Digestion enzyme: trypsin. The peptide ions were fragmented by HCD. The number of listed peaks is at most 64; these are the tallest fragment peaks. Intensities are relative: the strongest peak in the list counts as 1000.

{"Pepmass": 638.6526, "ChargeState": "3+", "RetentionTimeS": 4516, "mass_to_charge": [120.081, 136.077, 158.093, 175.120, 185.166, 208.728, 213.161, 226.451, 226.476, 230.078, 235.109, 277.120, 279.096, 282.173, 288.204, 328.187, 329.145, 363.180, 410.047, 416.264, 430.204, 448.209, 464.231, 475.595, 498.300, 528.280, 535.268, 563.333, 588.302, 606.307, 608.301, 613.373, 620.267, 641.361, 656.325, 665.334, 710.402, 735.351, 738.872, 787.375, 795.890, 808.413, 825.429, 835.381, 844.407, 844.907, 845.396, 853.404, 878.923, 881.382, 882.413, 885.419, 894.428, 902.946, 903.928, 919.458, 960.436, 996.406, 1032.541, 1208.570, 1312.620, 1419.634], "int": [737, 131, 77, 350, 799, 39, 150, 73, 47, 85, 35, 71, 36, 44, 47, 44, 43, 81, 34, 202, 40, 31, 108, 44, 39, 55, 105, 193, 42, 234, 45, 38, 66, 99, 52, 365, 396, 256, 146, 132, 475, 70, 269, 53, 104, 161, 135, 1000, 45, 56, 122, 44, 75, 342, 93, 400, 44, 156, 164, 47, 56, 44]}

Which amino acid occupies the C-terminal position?
It is arginine (R).

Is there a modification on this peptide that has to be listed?
Modifications to report: none.

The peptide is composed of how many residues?
Peptide length = 16 residues.

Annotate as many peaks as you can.
120.081,imm(F)
136.077,imm(Y)
158.093,y1-NH3
175.120,y1
363.180,y3
464.231,y4
528.280,b4
535.268,y5
588.302,y6-H2O
606.307,y6
613.373,a5
641.361,b5
735.351,y7
795.890,b14-H2O 2+
882.413,y8
919.458,b7
1032.541,b8

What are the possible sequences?
ERELIYDLFEAATGMR
Estimated confidence: secure

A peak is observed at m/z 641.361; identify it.
The signal at m/z 641.361 corresponds to b5, namely the first 5 residues (ERELI), charge 1+.

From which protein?
NAD(P)H-quinone oxidoreductase subunit H, chloroplastic (ndhH, Q95H42), residues 137 to 152; the same sequence is also encoded elsewhere (other genes: 7).

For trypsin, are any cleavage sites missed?
The count is 1, after R2.

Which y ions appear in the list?
y1, y3, y4, y5, y6, y7 and y8.